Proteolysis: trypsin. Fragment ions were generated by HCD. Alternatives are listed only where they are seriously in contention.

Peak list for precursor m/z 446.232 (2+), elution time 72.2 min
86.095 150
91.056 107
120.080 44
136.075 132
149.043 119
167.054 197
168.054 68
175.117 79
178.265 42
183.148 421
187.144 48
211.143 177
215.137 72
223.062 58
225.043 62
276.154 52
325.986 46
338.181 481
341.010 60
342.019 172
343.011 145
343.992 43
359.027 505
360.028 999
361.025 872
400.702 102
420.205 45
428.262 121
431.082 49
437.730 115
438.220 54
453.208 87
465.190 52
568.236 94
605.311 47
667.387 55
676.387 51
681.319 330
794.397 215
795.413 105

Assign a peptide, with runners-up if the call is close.
#1 PLIDDYR, 0.99

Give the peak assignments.
175.117 [y1]; 338.181 [y2]; 453.208 [y3]; 568.236 [y4]; 681.319 [y5]; 794.397 [y6]; 211.143 [b2]; 183.148 [a2]; 86.095 [immonium L/I]; 136.075 [immonium Y]

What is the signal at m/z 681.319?
The ion observed at m/z 681.319 is y5. It represents the last 5 residues (IDDYR), charge 1+.

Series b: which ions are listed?
b2.